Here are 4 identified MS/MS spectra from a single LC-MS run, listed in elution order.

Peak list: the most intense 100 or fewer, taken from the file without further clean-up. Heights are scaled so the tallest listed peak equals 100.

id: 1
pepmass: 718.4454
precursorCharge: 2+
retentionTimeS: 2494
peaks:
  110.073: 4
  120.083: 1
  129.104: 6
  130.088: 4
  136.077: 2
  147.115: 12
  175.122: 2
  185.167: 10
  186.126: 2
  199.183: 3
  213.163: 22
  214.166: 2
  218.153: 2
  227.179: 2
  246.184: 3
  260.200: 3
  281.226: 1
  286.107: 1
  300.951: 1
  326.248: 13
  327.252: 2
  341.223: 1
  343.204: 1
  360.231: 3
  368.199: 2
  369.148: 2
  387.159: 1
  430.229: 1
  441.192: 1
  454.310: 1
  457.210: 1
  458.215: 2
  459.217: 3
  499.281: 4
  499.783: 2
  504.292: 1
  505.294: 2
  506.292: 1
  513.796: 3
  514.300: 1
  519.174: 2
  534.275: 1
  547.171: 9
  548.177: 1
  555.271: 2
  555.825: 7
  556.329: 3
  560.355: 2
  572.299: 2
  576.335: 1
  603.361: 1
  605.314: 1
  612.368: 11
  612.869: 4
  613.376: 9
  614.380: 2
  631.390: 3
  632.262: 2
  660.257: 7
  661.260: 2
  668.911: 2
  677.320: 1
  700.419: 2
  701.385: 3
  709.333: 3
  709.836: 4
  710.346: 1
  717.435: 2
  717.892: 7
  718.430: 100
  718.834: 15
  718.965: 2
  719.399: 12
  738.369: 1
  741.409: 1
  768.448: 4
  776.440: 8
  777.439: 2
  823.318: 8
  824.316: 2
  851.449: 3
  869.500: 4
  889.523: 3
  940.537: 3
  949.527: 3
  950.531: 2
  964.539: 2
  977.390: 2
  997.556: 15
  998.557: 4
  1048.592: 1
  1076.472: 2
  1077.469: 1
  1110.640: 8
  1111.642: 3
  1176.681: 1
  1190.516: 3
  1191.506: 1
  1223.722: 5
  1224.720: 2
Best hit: VIIIGATHAGTAAIK (prob. 99%)
Calculated monoisotopic mass: 1434.8558 Da; Mass error: +14.2 ppm; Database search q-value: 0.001; Observed mass: 1434.876 Da
Peak annotations:
213.163 → b2
997.556 → y11
326.248 → b3
147.115 → y1
612.368 → y13²⁺
185.167 → a2
1110.640 → y12
555.825 → y12²⁺
129.104 → y1-H2O
1223.722 → y13
499.281 → y11²⁺
612.869 → y13²⁺ iso1
768.448 → y8
998.557 → y11 iso1
130.088 → y1-NH3
869.500 → y9
110.073 → H immonium
556.329 → y12²⁺ iso1
260.200 → y2
199.183 → internal II-CO
940.537 → y10
631.390 → y7
1111.642 → y12 iso1
227.179 → internal II
499.783 → y11²⁺ iso1
1224.720 → y13 iso1
214.166 → b2 iso1
668.911 → y14²⁺
327.252 → b3 iso1
343.204 → internal IGAT
603.361 → y13-H2O²⁺
1176.681 → b13

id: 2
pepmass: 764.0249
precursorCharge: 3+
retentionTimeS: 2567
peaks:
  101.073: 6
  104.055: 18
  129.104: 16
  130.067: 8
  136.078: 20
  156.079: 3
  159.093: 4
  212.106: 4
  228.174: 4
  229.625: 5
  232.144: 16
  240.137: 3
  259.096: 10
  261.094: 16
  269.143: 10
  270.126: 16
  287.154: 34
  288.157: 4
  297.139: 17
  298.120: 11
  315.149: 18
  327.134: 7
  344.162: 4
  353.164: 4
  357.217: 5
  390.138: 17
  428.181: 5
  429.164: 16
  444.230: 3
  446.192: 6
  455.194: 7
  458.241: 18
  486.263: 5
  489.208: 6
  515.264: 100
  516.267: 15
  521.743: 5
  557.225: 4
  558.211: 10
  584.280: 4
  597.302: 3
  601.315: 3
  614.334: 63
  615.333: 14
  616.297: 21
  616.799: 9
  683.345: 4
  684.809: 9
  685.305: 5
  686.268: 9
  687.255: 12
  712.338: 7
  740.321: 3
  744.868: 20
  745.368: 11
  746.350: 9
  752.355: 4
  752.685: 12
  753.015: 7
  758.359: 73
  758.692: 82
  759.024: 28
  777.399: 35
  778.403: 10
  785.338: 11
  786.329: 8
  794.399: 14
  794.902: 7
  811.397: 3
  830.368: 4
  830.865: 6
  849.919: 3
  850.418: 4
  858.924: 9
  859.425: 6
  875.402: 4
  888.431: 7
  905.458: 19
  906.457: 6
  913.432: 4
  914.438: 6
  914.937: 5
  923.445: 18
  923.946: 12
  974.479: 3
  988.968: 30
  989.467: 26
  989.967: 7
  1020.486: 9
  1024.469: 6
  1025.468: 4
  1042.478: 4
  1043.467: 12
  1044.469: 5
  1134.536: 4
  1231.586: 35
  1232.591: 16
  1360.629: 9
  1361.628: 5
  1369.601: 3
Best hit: (-17.03)-QWM(+15.99)EEVKEPNDQYVGPEGR (prob. 90%)
Calculated monoisotopic mass: 2289.0008 Da; Mass error: +22.7 ppm; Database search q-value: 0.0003; Observed mass: 2289.053 Da
Peak annotations:
515.264 → y5
614.334 → y6
777.399 → y7
1231.586 → y11
616.297 → y11²⁺
744.868 → y13²⁺
136.078 → Y immonium
905.458 → y8
458.241 → y4
104.055 → M immonium
923.445 → y16²⁺
232.144 → y2
1232.591 → y11 iso1
270.126 → a2
516.267 → y5 iso1
794.399 → y14²⁺
615.333 → y6 iso1
923.946 → y16²⁺ iso1
745.368 → y13²⁺ iso1
298.120 → b2
778.403 → y7 iso1
259.096 → internal EE
858.924 → y15²⁺
1360.629 → y12
616.799 → y11²⁺ iso1
1020.486 → y9
327.134 → internal PND
888.431 → y8-NH3
794.902 → y14²⁺ iso1
455.194 → internal PNDQ
914.438 → y16-H2O²⁺
101.073 → Q immonium
859.425 → y15²⁺ iso1
906.457 → y8 iso1
486.263 → internal EEVK
914.937 → y16-H2O²⁺ iso1
1361.628 → y12 iso1
357.217 → internal EVK
229.625 → y4²⁺
850.418 → y15-NH3²⁺
159.093 → W immonium
228.174 → internal VK
212.106 → internal PN
1134.536 → y10
344.162 → y3-NH3
597.302 → y6-NH3
849.919 → y15-H2O²⁺
444.230 → y8-H2O²⁺

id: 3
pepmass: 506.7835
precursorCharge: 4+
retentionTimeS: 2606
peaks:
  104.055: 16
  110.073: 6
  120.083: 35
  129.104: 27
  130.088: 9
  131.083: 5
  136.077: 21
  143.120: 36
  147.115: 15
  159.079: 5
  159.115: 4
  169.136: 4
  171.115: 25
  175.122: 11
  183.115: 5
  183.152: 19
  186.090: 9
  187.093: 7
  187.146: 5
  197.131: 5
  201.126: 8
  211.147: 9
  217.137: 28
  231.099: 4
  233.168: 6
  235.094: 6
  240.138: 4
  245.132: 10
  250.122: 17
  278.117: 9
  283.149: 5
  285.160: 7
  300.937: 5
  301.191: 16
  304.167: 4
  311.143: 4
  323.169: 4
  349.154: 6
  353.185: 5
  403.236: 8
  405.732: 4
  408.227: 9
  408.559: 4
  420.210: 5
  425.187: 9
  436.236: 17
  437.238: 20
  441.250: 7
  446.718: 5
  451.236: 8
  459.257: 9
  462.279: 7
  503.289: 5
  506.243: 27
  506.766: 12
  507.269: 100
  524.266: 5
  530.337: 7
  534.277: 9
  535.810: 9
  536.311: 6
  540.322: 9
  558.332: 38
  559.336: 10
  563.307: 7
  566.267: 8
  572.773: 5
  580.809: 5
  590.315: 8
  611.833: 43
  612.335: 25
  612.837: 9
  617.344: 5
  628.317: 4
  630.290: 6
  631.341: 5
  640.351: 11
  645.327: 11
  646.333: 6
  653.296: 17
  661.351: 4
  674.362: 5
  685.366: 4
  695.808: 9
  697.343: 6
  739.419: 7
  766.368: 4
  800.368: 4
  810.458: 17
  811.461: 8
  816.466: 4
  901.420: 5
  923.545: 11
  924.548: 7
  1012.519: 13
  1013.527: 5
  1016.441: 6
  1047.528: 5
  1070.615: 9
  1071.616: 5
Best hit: KTAASVPFPLSEEHAQLAK (prob. 99%)
Calculated monoisotopic mass: 2023.0738 Da; Mass error: +15.3 ppm; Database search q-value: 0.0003; Observed mass: 2023.105 Da
Peak annotations:
611.833 → y11²⁺
558.332 → b6
120.083 → F immonium
129.104 → y1-H2O
612.335 → y11²⁺ iso1
301.191 → b3
147.115 → y1
1012.519 → y9
559.336 → b6 iso1
408.227 → y11³⁺
130.088 → y1-NH3
540.322 → b6-H2O
612.837 → y11²⁺ iso2
201.126 → y2-NH3
530.337 → y5
563.307 → y10²⁺
441.250 → b5-H2O
110.073 → H immonium
1013.527 → y9 iso1
685.366 → y12²⁺
408.559 → y11³⁺ iso1

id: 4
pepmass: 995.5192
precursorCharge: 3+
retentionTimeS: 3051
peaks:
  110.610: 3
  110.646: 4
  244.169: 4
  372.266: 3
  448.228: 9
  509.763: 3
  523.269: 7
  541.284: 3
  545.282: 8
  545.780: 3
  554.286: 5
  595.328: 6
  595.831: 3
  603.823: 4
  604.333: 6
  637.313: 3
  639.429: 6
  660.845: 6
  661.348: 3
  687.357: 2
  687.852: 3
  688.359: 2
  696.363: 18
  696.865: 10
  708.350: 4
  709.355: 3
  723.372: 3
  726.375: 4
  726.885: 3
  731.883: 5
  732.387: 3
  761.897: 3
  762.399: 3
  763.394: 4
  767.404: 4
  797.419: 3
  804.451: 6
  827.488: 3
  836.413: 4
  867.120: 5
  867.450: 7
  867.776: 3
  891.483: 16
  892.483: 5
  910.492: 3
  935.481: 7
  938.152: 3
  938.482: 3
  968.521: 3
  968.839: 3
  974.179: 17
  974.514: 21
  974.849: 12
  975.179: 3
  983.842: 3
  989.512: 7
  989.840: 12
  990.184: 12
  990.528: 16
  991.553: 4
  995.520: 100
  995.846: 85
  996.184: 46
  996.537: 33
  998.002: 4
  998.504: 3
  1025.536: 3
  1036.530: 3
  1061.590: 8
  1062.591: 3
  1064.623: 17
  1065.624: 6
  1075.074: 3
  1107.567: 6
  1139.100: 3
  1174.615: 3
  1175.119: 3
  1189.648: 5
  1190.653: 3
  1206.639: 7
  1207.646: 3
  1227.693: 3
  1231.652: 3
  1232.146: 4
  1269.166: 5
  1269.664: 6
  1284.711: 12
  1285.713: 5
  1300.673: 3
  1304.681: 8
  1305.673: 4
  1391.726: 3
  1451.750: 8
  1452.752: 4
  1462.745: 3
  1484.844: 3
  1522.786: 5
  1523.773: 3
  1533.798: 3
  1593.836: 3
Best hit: ATGGVHNAQVTAVNAAAFDQAVSSLRPM(+15.99)GK (prob. 99%)
Calculated monoisotopic mass: 2983.4934 Da; Mass error: +14.2 ppm; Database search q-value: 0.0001; Observed mass: 2983.536 Da
Peak annotations:
995.520 → parent³⁺
995.846 → parent³⁺ iso1
996.184 → parent³⁺ iso2
974.514 → parent-CH4SO³⁺ iso1
696.363 → b15²⁺
974.179 → parent-CH4SO³⁺
891.483 → y8
974.849 → parent-CH4SO³⁺ iso2
989.840 → parent-H2O³⁺ iso1
696.865 → b15²⁺ iso1
448.228 → y4
545.282 → b12-H2O²⁺
1304.681 → y12
1451.750 → y13
1061.590 → y10
935.481 → b10
1206.639 → b13
989.512 → parent-H2O³⁺
523.269 → b6
604.333 → y5
595.328 → y11²⁺
660.845 → b14²⁺
1107.567 → b12
804.451 → y7
1269.664 → b26²⁺ iso1
554.286 → b12²⁺
892.483 → y8 iso1
1522.786 → y14
1189.648 → y11
1269.166 → b26²⁺
731.883 → b16²⁺
998.002 → b21²⁺
1452.752 → y13 iso1
1232.146 → y24²⁺ iso1
1305.673 → y12 iso1
726.375 → y13²⁺
603.823 → b13²⁺
836.413 → b9
708.350 → b8
767.404 → b17²⁺
509.763 → b11-H2O²⁺
637.313 → b7
1174.615 → y23²⁺
661.348 → b14²⁺ iso1
732.387 → b16²⁺ iso1
1036.530 → b11
1231.652 → y24²⁺
998.504 → b21²⁺ iso1
797.419 → y15²⁺
1025.536 → y20²⁺
1175.119 → y23²⁺ iso1
1462.745 → b16
723.372 → b16-NH3²⁺
1533.798 → b17
1207.646 → b13 iso1
761.897 → y14²⁺
827.488 → y8-CH4SO
1391.726 → b15
938.482 → y28³⁺ iso1
1062.591 → y10 iso1
545.780 → b12-H2O²⁺ iso1
687.852 → b15-NH3²⁺
1593.836 → y15
1190.653 → y11 iso1
709.355 → b8 iso1
975.179 → parent-CH4SO³⁺ iso3
762.399 → y14²⁺ iso1
595.831 → y11²⁺ iso1
938.152 → y28³⁺
1075.074 → y21²⁺
1139.100 → y22²⁺
688.359 → b15-NH3²⁺ iso1
687.357 → b15-H2O²⁺
Likely interfering peptide: AVMGFSIGYPAQEPGIKPK (2+, m/z 995.54): y2 244.169, y3 372.266, y6 639.429, b8 763.394, y10 1064.623, y11 1227.693, y12 1284.711

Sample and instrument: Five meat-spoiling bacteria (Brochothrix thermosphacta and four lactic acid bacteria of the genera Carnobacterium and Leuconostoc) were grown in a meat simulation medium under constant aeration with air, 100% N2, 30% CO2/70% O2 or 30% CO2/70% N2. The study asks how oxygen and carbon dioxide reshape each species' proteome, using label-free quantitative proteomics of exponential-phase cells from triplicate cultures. Sample details: material: bacterial cells; medium: meat simulation medium; time: exponential growth phase. The proteins were cleaved with trypsin. Instrument = Q Exactive HF-X; fragmentation = HCD.